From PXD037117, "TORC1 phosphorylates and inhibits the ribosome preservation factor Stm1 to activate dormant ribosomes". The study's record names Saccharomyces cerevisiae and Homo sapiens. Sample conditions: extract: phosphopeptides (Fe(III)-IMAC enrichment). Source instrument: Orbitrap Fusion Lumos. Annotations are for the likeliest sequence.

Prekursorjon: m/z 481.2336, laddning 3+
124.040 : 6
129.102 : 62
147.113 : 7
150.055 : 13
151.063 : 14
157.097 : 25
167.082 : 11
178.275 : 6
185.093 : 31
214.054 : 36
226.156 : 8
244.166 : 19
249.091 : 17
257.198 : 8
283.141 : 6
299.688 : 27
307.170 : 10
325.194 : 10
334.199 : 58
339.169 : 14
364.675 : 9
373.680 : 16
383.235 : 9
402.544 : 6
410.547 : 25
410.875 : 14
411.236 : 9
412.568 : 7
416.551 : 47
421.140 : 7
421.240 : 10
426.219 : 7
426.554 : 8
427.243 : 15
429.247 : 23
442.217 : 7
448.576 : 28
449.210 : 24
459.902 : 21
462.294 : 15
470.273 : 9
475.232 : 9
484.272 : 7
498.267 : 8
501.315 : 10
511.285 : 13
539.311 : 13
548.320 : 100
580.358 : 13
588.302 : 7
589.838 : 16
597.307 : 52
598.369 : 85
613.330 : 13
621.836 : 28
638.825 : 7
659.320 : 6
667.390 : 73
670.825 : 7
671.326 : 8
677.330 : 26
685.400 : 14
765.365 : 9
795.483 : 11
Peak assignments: 147.113: y1+ +K | 244.166: y2+ +P | 501.315: y4+ +TR | 598.369: y5+ +P | 299.688: y5++ | 765.365: y6+ +S[+79.9663] | 511.285: y8++ +KK | 597.307: y10++ +GD | 670.825: y11++ +M[+15.9949] | 249.091: b2+ +TM[+15.9949] | 421.140: b4+ +GD | 677.330: b6+ +KK | 339.169: b6++ | 129.102: y1-H2O+ | 226.156: y2-H2O+ | 580.358: y5-H2O+ | 667.390: y6-H3PO4+ | 334.199: y6-H3PO4++ | 795.483: y7-H3PO4+ | 462.294: y8-H3PO4++ | 548.320: y10-H3PO4++ | 588.302: y10-H2O++ | 621.836: y11-H3PO4++ | 638.825: y11-CH4SO++ | 185.093: b2-CH4SO+ | 613.330: b6-CH4SO+ | 659.320: b6-H2O+ | 373.680: b7-H3PO4++ | 448.576: precursor-H3PO4+++ | 459.902: precursor-CH4SO+++ | 475.232: precursor-H2O+++ | 257.198: internal-KK | 429.247: internal-GDKK | 671.326: y11++ isotope
Putative peptide: TM[+15.9949]GDKKS[+79.9663]PTRPK
Probability correct: 0.99
Next best: none found
Elemental formula: C56H101N18O22PS
Monoisotopic mass: 1440.6796 Da
Bond coverage: 8 of 11
Stretches of unproven order: G3-D4, T9-R10